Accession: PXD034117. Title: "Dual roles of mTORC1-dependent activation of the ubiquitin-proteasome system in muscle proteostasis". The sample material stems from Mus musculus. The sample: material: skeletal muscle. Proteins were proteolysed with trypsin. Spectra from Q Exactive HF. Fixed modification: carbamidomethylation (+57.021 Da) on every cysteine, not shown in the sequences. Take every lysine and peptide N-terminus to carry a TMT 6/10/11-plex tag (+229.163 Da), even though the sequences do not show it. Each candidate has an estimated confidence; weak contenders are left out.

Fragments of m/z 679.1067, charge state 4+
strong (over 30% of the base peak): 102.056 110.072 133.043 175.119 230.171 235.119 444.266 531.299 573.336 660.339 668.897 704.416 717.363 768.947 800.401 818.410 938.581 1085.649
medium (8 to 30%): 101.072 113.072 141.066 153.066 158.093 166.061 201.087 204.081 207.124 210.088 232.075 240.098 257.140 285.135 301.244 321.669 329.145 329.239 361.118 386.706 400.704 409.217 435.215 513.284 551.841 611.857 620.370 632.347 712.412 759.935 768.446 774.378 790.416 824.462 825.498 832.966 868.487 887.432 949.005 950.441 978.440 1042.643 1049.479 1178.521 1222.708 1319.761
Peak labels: 668.897 is y11++, 717.363 is b5, 133.043 is Imm-C(cam), 444.266 is b2, 235.119 is int PH, 175.119 is y1, 660.339 is b4, 531.299 is b3, 800.401 is b6-H2O, 110.072 is Imm-H, 230.171 is cleaved tag, 573.336 is y5, 818.410 is b6, 102.056 is Imm-E, 1085.649 is y9-NH3, 704.416 is y12++, 938.581 is y8-NH3, 768.947 is y13++ isotope, 768.446 is y13++, 632.347 is a4, 790.416 is a6, 832.966 is y14++, 551.841 is y9++, 759.935 is y13-NH3++, 868.487 is y15++, 329.239 is b1, 825.498 is y7-NH3, 978.440 is b7, 101.072 is Imm-Q, 620.370 is y10++, 513.284 is b3-H2O, 207.124 is int PH-CO, 204.081 is int CA-CO, 712.412 is y6-NH3, 301.244 is a1, 611.857 is y10-NH3++, 201.087 is int AE, 232.075 is int CA, 361.118 is int CAE, 158.093 is y1-NH3, 329.145 is int AEQ, 257.140 is int HF-CO, 1319.761 is y11-NH3, 285.135 is int HF, 1049.479 is b8, 950.441 is a7, 1178.521 is b9, 1222.708 is y10-NH3
Proposed peptide: VDSEGTCAEQAPHFLLRPTSIR
Estimated confidence: near certain
Modified residues: only the fixed ones | Elemental formula: C114[13C]4H190N33[15N]O37S | Theoretical neutral mass: 2712.3856 Da | Precursor error: +4.4 ppm | Matched intensity: 87% | Cleavages seen: 15 of 21 | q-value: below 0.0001 | Source protein: Obscurin (Obscn, A2AAJ9) | Protein positions: 98-119 | Organism: Mus musculus | Residues whose order the peaks leave open: F14-R17, P18-I21